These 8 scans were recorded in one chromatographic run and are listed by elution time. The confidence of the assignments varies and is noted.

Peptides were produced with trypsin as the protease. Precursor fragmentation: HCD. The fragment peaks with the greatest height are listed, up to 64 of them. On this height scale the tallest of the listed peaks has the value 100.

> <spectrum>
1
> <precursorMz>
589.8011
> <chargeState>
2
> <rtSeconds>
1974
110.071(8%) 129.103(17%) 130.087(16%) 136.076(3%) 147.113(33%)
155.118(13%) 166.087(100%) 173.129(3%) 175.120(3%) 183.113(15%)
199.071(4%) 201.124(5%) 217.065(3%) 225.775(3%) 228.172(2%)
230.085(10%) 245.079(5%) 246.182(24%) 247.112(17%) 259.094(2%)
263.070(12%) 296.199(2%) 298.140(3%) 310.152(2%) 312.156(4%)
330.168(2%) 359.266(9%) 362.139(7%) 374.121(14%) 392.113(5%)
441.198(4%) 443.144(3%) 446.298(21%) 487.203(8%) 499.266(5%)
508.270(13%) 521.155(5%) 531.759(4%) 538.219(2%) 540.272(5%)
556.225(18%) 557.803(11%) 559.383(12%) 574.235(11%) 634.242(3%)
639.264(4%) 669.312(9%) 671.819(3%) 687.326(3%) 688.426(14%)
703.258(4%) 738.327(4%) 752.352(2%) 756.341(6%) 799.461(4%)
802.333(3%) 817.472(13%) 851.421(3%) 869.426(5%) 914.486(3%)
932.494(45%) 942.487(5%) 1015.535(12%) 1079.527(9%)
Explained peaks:
147.113: y1 +K
246.182: y2 +V
359.266: y3 +I
446.298: y4 +S
559.383: y5 +L
688.426: y6 +E
817.472: y7 +E
932.494: y8 +D
1079.527: y9 +M[Oxidation]
540.272: y9++
247.112: b2 +VM[Oxidation]
362.139: b3 +D
129.103: y1-H2O
130.087: y1-NH3
228.172: y2-H2O
799.461: y7-H2O
914.486: y8-H2O
1015.535: y9-CH4SO
508.270: y9-CH4SO++
531.759: y9-NH3++
183.113: b2-CH4SO
298.140: b3-CH4SO
556.225: b5-CH4SO
669.312: b6-CH4SO
756.341: b7-CH4SO
802.333: b7-H2O
869.426: b8-CH4SO
557.803: p-CH4SO++
312.156: int(ELS-H2O)
330.168: int(ELS)
374.121: int(DEE)
392.113: int(M[Oxidation]DE)
487.203: int(DEEL)
521.155: int(M[Oxidation]DEE)
Rank 1: VM[Oxidation]DEELSIVK
Confidence: more likely than not

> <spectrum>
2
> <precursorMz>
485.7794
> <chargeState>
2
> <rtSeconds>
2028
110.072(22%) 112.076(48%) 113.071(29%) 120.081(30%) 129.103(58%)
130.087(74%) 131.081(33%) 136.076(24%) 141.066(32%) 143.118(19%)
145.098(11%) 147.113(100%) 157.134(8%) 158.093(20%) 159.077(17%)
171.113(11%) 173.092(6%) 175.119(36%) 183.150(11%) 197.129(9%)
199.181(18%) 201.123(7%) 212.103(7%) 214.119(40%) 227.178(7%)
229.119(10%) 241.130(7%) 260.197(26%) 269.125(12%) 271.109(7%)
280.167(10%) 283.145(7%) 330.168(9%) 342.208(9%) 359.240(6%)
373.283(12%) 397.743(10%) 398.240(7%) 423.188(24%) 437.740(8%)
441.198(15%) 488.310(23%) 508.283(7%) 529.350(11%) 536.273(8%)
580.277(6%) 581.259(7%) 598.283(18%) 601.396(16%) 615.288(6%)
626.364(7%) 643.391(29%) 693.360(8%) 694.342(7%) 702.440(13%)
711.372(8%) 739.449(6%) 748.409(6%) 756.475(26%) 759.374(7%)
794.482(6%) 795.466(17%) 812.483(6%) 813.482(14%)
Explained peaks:
147.113: y1 +K
260.197: y2 +I
373.283: y3 +L
488.310: y4 +D
601.396: y5 +L
812.483: y7 +QT[Dehydrated]
159.077: b2 +GT
598.283: b6
711.372: b7 +L
129.103: y1-H2O
130.087: y1-NH3
794.482: y7-H2O
795.466: y7-NH3
397.743: y7-H2O++
398.240: y7-NH3++
141.066: b2-H2O
269.125: b3-H2O
580.277: b6-H2O
581.259: b6-NH3
693.360: b7-H2O
694.342: b7-NH3
131.081: a2
Rank 1: GTQT[Dehydrated]LDLIK
Confidence: about even
Competing matches: GT[Dehydrated]QTLDLIK - less likely
The doubt is over which residue is modified.

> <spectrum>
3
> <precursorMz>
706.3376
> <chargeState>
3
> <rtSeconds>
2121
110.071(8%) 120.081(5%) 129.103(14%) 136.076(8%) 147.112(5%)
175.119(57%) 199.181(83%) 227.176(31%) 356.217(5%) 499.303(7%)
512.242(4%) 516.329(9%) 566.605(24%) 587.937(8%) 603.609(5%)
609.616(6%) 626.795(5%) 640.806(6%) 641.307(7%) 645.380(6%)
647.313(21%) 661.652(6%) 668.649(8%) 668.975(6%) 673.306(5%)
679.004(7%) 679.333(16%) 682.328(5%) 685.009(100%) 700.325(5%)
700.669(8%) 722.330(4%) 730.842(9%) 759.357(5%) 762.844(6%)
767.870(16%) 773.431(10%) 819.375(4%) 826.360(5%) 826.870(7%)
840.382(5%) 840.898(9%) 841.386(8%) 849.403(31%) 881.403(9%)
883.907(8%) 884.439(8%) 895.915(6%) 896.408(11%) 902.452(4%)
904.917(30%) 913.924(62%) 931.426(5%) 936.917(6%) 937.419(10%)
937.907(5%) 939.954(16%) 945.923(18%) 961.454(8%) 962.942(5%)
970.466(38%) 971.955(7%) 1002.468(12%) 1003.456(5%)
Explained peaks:
175.119: y1 +R
516.329: y4 +NVK
773.431: y6 +QE
881.403: y14++
587.937: y14+++
945.923: y15++ +E
1002.468: y16++ +L
668.649: y16+++
227.176: b2 +LL
356.217: b3 +E
971.955: b16++
499.303: y4-NH3
762.844: y12-NH3++
849.403: y14-CH4SO++
913.924: y15-CH4SO++
936.917: y15-H2O++
937.419: y15-NH3++
970.466: y16-CH4SO++
819.375: b7-H2O
962.942: b16-H2O++
199.181: a2
685.009: p-CH4SO+++
700.669: p-NH3+++
136.076: Y immonium
Rank 1: LLEYGNM[Oxidation]LVQEQENVKR + a calcium ion in place of two protons (+37.947 Da) (site open)
Confidence: highly likely

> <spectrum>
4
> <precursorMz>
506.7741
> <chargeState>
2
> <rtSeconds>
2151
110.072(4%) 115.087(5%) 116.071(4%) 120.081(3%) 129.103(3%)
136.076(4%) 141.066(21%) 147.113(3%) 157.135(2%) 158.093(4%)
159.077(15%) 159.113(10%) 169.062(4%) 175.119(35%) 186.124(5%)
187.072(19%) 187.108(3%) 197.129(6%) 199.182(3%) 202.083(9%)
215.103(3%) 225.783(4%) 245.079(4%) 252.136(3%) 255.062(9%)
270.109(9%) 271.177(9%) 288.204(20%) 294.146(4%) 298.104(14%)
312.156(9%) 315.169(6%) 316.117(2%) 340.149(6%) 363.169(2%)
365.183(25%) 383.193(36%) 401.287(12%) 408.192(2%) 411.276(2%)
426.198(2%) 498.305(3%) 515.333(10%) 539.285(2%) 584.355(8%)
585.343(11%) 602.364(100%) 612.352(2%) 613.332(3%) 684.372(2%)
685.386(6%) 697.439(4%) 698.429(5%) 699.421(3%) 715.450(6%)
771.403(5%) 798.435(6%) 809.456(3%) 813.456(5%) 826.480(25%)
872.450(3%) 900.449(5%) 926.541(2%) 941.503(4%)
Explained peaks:
175.119: y1 +R
288.204: y2 +I
401.287: y3 +I
515.333: y4 +N
602.364: y5 +S
715.450: y6 +I
826.480: y7 +E[Dehydrated]
941.503: y8 +D
187.072: b2 +AD
298.104: b3 +E[Dehydrated]
158.093: y1-NH3
271.177: y2-NH3
498.305: y4-NH3
584.355: y5-H2O
585.343: y5-NH3
697.439: y6-H2O
698.429: y6-NH3
809.456: y7-NH3
169.062: b2-H2O
159.077: a2
270.109: a3
202.083: int(SN)
294.146: int(E[Dehydrated]IS-H2O)
312.156: int(E[Dehydrated]IS)
315.169: int(ISN)
340.149: int(DE[Dehydrated]I)
426.198: int(E[Dehydrated]ISN)
Rank 1: ADE[Dehydrated]ISNIIR
Confidence: highly likely
Mods: dehydration on E3

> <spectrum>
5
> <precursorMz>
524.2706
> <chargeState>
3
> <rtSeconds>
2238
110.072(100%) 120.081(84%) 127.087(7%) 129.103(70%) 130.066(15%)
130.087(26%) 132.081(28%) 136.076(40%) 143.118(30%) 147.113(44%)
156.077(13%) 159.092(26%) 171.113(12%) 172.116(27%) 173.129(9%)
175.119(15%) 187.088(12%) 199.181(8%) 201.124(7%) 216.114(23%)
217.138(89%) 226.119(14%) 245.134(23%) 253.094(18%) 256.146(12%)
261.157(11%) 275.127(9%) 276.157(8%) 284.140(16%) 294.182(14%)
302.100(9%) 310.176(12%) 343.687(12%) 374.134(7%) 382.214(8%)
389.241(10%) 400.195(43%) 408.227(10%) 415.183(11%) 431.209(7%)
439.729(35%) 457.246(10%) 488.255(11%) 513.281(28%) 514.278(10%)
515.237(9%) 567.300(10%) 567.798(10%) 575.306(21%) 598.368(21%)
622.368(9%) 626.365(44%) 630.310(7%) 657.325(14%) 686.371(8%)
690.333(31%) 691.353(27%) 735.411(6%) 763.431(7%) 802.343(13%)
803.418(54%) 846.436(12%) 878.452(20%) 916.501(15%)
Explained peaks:
147.113: y1 +K
261.157: y2 +N
408.227: y3 +F
691.353: y5 +PW
400.195: b4
513.281: b5 +I
626.365: b6 +L
763.431: b7 +H
382.214: b7++
878.452: b8 +D
439.729: b8++
488.255: b9++ +P
129.103: y1-H2O
130.087: y1-NH3
598.368: a6
431.209: int(PWF)
110.072: H immonium
120.081: F immonium
159.092: W immonium
Rank 1: RGADILHDPWFNK selected as M+2
Confidence: almost certain
Mods: none

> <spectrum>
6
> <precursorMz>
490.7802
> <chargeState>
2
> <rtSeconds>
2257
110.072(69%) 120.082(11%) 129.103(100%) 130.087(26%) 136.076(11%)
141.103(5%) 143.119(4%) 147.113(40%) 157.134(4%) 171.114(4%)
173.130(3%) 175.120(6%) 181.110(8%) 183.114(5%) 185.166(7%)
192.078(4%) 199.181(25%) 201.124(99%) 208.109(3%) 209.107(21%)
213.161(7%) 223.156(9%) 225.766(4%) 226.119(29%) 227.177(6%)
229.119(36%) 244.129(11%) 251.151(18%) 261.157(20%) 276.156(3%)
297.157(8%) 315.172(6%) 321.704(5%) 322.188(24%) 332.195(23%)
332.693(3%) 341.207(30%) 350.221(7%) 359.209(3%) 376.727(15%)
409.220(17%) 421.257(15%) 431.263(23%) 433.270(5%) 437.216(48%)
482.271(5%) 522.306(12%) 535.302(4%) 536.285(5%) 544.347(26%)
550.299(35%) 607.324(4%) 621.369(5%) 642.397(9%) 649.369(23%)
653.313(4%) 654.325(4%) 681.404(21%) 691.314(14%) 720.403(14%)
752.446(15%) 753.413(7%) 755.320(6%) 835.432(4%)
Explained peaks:
147.113: y1 +K
261.157: y2 +N
332.195: y3 +A
431.263: y4 +V
544.347: y5 +L
681.404: y6 +H
341.207: y6++
752.446: y7 +A
376.727: y7++
433.270: y8++ +L
229.119: b2 +DL
437.216: b4 +AH
550.299: b5 +L
649.369: b6 +V
720.403: b7 +A
129.103: y1-H2O
130.087: y1-NH3
244.129: y2-NH3
315.172: y3-NH3
332.693: y6-NH3++
409.220: b8-NH3++
201.124: a2
522.306: a5
482.271: p-NH3++
143.119: int(VA-CO)
171.114: int(VA)
185.166: int(LV-CO)
213.161: int(LV)
223.156: int(HL-CO)
251.151: int(HL)
322.188: int(LAH)
350.221: int(HLV)
421.257: int(AHLV)
110.072: H immonium
Rank 1: DLAHLVANK
Confidence: almost certain
Mods: none

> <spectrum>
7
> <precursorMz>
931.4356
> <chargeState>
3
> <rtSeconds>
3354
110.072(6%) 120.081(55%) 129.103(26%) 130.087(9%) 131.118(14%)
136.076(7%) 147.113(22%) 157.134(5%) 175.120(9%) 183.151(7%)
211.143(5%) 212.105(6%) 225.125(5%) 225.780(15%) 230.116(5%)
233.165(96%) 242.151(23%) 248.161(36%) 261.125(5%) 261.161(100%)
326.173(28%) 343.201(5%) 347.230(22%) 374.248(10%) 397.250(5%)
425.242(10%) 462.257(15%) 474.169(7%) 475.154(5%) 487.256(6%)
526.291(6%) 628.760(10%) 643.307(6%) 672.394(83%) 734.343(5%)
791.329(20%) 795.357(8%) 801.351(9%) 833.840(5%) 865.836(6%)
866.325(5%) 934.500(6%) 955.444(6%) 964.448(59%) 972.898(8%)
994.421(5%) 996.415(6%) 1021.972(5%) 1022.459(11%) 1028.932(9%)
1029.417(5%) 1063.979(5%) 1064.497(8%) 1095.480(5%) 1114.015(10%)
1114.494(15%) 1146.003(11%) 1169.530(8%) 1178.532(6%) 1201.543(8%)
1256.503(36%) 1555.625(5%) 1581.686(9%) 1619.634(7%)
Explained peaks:
147.113: y1 +K
248.161: y2 +T
347.230: y3 +V
462.257: y4 +D
672.394: y6 +PL
964.448: y16++
1095.480: y18++ +M[Oxidation]D
1146.003: y19++ +T
261.161: b2 +LF
374.248: b3 +I
129.103: y1-H2O
130.087: y1-NH3
955.444: y16-H2O++
1178.532: b10-H2O
233.165: a2
183.151: int(PL-CO)
211.143: int(PL)
212.105: int(QT-H2O)
230.116: int(QT)
242.151: int(IQ)
326.173: int(DPL)
343.201: int(IQT)
425.242: int(PLDV)
526.291: int(PLDVT)
110.072: H immonium
120.081: F immonium
Rank 1: LFIQTM[Oxidation]DPD[Dehydrated]HEDRFDFDPLDVTK
Confidence: less likely
Competing matches: LFIQTM[Oxidation]DPDHED[Dehydrated]RFDFDPLDVTK - less likely; LFIQTM[Oxidation]DPDHEDRFD[Dehydrated]FDPLDVTK - less likely; LFIQTM[Oxidation]DPDHE[Dehydrated]DRFDFDPLDVTK - less likely
The doubt is over which residue is modified.

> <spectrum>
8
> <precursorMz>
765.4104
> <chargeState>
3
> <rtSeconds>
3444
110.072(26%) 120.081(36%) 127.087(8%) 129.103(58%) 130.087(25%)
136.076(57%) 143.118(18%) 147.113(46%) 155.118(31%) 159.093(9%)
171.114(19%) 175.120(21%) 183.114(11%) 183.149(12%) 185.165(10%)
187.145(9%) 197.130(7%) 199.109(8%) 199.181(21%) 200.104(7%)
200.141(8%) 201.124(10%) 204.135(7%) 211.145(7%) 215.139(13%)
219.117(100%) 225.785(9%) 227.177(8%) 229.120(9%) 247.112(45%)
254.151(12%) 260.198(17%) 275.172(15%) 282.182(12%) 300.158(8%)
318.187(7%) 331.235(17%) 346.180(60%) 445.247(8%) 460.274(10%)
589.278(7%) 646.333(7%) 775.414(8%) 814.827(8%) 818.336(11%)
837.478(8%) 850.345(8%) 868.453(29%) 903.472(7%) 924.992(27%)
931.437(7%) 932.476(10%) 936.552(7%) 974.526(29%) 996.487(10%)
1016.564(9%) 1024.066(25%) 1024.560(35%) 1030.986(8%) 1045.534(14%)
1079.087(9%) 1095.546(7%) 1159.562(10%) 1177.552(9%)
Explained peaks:
147.113: y1 +K
260.198: y2 +L
331.235: y3 +A
460.274: y4 +E
775.414: y14++
868.453: y16++ +GE
924.992: y17++ +L
974.526: y18++ +V
1024.066: y19++ +V
247.112: b2 +M[Oxidation]V
346.180: b3 +V
445.247: b4 +V
129.103: y1-H2O
130.087: y1-NH3
183.114: b2-CH4SO
282.182: b3-CH4SO
219.117: a2
318.187: a3
143.118: int(LG-CO)
171.114: int(LG)
201.124: int(SL)
229.120: int(VE)
300.158: int(LGE)
136.076: Y immonium
1024.560: y19++ isotope
Rank 1: M[Oxidation]VVVLGELGGRDEYSLVEALK selected as M+1
Confidence: highly likely
Mods: oxidation on M1